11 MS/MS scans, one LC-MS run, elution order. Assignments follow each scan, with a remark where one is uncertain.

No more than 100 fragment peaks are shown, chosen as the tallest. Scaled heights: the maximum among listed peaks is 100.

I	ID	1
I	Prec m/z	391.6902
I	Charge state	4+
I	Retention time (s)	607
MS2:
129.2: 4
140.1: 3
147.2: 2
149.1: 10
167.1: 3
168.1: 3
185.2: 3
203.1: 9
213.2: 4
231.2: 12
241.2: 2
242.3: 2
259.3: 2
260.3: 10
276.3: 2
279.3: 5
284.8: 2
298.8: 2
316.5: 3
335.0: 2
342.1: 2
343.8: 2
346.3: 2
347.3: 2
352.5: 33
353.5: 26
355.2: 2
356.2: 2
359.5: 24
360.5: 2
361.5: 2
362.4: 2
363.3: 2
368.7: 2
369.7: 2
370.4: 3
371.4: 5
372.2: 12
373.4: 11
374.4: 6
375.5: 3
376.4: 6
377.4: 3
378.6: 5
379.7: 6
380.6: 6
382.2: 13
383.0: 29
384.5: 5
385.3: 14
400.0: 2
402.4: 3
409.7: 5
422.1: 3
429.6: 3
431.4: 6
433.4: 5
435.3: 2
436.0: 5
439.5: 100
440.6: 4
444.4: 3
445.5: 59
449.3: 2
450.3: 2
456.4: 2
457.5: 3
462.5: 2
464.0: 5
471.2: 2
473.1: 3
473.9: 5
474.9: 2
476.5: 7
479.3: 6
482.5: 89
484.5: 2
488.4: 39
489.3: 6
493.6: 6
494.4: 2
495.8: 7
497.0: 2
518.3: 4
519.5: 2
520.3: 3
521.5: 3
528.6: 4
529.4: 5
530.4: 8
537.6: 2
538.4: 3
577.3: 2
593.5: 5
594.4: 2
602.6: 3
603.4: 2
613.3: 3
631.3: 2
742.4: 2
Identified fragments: y2 +EK 276.3, y4^2+ +NE 260.3, b2 +VM 231.2, b5 +AGE 488.4, a2 or y3^2+ 203.1, b4 or y6^2+ 359.5, b5 isotope 489.3
Peptide candidates: {"VMAGEMEVVVNEEK": 0.35}

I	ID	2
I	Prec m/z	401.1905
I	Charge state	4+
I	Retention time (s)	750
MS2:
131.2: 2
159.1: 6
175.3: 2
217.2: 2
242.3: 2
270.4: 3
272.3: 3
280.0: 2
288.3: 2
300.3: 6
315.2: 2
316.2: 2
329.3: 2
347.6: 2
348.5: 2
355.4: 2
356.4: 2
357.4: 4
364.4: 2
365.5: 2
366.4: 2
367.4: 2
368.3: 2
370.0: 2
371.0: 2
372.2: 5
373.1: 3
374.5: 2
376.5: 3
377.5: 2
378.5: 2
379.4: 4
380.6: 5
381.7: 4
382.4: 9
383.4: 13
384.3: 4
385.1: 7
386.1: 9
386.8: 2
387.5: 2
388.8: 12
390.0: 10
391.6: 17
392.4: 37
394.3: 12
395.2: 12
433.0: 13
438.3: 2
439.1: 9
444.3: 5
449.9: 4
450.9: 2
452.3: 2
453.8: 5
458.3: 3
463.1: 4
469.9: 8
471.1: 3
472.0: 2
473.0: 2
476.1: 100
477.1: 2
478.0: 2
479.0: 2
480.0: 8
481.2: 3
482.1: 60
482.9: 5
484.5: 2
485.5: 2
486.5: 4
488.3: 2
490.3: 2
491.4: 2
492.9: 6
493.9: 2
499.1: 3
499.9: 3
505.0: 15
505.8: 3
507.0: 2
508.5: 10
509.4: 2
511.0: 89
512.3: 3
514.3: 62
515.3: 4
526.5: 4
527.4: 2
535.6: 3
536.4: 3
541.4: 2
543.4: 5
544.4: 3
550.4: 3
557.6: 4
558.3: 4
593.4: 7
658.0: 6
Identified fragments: y8^2+ 514.3, y12^3+ 482.1, y13^3+ +S 511.0, b2 +AS 159.1, b8-18^2+ 394.3, y11^3+ or b12^3+ 439.1
Peptide candidates: {"ASEEASETKHDELR": 0.80}

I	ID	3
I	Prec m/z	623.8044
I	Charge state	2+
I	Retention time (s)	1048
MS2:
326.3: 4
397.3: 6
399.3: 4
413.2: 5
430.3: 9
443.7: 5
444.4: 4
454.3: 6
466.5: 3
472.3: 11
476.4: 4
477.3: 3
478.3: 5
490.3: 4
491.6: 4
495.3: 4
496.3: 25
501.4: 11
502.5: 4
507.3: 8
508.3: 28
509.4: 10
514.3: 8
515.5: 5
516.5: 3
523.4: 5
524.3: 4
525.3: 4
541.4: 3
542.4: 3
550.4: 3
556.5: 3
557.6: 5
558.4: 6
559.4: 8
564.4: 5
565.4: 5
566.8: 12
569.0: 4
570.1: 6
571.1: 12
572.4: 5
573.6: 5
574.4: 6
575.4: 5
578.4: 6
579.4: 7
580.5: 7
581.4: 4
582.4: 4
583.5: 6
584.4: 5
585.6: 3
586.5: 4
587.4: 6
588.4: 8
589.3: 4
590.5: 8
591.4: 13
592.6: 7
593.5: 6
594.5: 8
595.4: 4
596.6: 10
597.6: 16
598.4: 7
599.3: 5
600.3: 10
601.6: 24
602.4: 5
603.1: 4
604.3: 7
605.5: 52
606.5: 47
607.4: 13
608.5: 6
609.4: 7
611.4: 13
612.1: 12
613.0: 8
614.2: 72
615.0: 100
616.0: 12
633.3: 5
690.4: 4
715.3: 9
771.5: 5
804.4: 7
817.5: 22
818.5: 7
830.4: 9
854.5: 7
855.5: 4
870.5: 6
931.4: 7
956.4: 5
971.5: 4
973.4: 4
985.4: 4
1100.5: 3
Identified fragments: y5 605.5, y7 +DP 817.5, y8 +N 931.4, b4 430.3, y5-18 587.4, y5-17 588.4, b4-17 413.2, b8-17 854.5, p-18^2+ 615.0, y5-17 isotope 589.3, y7 isotope 818.5, b8-17 isotope 855.5
Peptide candidates: {"ESVNDPKTNSR": 0.60}

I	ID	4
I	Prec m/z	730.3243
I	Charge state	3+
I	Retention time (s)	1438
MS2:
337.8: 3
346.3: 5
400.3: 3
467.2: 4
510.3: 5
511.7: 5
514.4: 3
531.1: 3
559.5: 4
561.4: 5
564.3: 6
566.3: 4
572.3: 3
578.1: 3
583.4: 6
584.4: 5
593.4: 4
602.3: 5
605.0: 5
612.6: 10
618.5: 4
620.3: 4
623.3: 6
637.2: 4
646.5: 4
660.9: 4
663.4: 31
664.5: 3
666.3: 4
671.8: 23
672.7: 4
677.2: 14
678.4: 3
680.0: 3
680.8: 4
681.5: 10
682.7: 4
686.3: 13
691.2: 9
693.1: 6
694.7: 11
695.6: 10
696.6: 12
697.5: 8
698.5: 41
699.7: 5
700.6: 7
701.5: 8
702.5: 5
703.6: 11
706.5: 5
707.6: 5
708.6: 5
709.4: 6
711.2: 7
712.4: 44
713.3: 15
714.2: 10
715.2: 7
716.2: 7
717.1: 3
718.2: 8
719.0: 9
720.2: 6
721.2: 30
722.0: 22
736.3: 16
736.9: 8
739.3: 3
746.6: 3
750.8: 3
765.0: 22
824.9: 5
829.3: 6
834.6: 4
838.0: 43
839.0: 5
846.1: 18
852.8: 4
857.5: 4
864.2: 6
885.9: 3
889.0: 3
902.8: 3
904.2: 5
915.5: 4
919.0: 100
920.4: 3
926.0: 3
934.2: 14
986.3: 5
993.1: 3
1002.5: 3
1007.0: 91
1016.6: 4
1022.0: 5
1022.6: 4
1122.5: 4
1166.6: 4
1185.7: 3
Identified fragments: no ion series assigned
Peptide candidates: not identified

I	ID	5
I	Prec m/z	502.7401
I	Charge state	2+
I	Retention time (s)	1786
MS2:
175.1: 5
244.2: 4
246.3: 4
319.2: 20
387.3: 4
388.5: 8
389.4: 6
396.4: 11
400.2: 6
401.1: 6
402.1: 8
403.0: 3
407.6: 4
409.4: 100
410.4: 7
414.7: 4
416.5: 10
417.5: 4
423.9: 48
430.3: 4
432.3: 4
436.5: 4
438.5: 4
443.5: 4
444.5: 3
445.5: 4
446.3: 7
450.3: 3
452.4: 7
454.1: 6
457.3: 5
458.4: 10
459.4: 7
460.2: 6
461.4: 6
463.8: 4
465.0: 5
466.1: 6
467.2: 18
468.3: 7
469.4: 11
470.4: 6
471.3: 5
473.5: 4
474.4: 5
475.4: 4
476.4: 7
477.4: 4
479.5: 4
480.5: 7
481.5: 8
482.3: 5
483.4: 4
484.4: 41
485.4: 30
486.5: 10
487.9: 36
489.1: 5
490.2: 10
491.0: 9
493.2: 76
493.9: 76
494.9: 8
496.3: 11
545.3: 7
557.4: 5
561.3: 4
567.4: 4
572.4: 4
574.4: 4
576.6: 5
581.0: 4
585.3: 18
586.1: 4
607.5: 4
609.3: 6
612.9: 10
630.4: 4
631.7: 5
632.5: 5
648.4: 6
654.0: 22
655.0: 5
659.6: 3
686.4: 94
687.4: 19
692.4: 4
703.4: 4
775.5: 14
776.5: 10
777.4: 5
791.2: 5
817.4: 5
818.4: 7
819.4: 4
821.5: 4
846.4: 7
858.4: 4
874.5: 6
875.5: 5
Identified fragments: y2 +VK 246.3, y6 686.4, y7 +C[Carbamidomethyl] 846.4, y7^2+ 423.9, b3 +TGC[Carbamidomethyl] 319.2, b4 +P 416.5, b5 +E 545.3, b8 +DVV 858.4, b4 isotope 417.5, y6 isotope 687.4
Peptide candidates: {"TGC[Carbamidomethyl]PEDVVK": 0.65}

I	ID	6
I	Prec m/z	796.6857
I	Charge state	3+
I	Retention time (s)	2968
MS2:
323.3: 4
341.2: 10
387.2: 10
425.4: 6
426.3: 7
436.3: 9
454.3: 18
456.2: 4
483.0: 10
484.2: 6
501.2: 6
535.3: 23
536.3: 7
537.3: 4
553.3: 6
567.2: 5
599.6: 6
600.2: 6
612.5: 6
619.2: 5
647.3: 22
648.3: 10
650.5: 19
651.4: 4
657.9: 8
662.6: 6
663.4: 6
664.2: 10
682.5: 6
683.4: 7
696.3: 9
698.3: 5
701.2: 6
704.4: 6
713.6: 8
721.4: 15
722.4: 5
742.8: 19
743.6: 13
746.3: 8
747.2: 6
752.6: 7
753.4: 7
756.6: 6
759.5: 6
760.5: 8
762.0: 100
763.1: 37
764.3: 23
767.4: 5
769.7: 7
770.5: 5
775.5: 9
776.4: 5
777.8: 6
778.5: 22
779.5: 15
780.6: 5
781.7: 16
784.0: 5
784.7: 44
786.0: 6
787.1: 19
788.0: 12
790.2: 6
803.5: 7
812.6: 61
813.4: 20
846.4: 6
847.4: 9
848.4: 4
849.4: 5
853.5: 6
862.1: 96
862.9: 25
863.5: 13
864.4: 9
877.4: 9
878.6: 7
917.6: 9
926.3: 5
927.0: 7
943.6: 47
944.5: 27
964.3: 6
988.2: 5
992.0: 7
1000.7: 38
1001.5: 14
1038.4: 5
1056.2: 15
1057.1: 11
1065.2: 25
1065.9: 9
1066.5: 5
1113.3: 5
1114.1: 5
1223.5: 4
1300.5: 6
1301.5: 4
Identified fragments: no ion series assigned
Peptide candidates: unidentified

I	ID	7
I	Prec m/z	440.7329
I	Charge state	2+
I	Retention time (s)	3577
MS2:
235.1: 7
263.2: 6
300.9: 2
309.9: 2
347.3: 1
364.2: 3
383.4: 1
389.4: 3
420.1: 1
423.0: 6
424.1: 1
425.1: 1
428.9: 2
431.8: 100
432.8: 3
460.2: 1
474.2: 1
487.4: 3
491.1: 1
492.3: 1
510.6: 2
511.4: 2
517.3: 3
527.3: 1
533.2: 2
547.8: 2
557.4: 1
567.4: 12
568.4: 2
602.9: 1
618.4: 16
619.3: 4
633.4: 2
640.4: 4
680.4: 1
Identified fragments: no ion series assigned
Peptide candidates: unassigned

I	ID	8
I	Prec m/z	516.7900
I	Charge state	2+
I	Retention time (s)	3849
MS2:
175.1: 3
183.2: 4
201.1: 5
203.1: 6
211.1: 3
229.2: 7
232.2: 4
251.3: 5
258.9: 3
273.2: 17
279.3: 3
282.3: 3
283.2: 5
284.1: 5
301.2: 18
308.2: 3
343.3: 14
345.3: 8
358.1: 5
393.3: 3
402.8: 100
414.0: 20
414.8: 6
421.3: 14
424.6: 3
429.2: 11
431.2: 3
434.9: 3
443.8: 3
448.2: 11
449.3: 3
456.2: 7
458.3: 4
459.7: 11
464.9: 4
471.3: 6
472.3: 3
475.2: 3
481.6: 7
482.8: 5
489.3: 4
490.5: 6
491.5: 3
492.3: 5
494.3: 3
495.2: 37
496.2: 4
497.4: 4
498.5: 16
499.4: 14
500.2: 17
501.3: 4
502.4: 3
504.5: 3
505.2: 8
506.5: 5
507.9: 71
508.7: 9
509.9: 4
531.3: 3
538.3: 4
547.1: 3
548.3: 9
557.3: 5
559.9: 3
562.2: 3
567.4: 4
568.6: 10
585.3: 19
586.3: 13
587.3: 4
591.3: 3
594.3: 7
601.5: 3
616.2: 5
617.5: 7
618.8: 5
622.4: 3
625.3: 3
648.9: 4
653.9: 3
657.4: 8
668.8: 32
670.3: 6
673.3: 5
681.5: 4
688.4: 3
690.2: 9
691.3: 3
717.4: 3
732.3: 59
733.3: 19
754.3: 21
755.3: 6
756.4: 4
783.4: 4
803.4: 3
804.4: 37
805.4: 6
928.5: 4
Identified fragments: no ion series assigned
Peptide candidates: unassigned

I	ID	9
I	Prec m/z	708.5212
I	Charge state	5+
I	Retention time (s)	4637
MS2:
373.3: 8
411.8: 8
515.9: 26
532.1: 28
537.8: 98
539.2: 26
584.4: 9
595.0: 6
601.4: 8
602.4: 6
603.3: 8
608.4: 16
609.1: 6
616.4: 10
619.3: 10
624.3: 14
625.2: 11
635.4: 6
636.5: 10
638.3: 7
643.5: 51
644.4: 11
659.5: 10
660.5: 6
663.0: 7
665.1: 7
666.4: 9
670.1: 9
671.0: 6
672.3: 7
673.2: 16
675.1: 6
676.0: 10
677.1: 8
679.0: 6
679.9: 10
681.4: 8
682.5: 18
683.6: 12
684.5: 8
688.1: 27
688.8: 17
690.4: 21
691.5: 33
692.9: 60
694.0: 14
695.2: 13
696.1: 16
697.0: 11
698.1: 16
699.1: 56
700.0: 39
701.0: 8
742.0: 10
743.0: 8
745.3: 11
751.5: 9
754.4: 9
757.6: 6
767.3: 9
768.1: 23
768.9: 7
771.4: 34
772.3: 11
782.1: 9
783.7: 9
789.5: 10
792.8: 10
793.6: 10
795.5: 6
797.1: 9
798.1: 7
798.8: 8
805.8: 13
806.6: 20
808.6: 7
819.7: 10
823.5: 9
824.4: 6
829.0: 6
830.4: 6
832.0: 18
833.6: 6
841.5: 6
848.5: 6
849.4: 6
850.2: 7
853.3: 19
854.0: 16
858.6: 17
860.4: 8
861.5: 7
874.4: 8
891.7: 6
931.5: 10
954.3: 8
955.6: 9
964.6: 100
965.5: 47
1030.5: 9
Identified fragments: no ion series assigned
Peptide candidates: unidentified

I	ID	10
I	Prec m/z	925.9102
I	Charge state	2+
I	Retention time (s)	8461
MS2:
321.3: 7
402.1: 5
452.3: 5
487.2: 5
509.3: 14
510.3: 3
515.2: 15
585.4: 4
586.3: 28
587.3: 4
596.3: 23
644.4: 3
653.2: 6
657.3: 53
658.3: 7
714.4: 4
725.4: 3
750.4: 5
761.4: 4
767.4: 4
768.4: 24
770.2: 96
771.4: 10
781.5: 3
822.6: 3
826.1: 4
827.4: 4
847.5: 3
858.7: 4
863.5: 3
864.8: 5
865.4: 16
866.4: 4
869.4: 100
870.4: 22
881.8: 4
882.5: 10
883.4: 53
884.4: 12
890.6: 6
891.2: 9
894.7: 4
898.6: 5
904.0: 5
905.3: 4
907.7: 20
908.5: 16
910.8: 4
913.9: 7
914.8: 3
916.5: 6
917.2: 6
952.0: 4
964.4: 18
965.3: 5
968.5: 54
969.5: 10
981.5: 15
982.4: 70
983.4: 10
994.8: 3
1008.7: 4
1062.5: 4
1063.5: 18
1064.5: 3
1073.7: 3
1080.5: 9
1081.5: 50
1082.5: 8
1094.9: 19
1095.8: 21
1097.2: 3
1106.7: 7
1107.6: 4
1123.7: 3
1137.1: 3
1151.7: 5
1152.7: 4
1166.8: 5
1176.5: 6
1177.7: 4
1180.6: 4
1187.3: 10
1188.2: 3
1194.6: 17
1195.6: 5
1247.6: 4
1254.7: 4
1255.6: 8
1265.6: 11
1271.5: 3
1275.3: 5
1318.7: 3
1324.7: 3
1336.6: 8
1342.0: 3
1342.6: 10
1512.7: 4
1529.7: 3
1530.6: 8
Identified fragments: no ion series assigned
Peptide candidates: unknown

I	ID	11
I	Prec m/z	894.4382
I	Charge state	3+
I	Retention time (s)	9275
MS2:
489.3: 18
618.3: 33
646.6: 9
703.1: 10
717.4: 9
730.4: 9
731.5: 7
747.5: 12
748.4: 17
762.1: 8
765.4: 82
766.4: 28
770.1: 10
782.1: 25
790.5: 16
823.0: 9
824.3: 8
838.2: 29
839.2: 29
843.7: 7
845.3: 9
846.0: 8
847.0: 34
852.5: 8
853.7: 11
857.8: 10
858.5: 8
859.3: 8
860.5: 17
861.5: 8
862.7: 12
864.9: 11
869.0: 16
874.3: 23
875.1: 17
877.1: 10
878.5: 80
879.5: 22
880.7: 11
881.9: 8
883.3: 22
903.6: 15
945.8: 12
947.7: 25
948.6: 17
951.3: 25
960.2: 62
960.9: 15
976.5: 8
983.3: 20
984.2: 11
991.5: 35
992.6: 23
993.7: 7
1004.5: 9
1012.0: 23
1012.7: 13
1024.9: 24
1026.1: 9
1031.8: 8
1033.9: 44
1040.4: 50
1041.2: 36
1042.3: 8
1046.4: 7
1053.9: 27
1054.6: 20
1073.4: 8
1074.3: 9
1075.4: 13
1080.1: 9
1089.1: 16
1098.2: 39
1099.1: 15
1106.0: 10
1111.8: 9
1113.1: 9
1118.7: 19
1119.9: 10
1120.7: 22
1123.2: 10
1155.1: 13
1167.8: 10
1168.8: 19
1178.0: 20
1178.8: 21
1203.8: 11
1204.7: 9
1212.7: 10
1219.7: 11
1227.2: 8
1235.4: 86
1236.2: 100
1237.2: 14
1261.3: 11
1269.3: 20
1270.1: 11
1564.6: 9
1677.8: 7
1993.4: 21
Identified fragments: y8 991.5, y12^2+ 646.6, y13^2+ +I 703.1, y15^2+ +GT 782.1, y17^2+ +AL 874.3, y18^2+ +F 947.7, y19^2+ +A 983.3, y20^2+ +G 1012.0, y21^2+ +G 1040.4, y23^2+ +DC[Carbamidomethyl] 1178.0, y24^2+ +D 1235.4, b7 717.4, b18^2+ 846.0, y4-18 489.3, y9-17 1073.4, y8 isotope 992.6
Peptide candidates: {"IVDDC[Carbamidomethyl]GGAFALGTIGGSVFHSIQGFR": 0.90}

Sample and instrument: The sample was sourced from Magallana gigas. Experimental condition: material: gill mitochondria; extract: phosphoprotein-enriched mitochondrial proteins. Enzymatic digestion was performed using trypsin. The method of fragmentation was CID. Expect fragment mass errors of up to 0.5 m/z.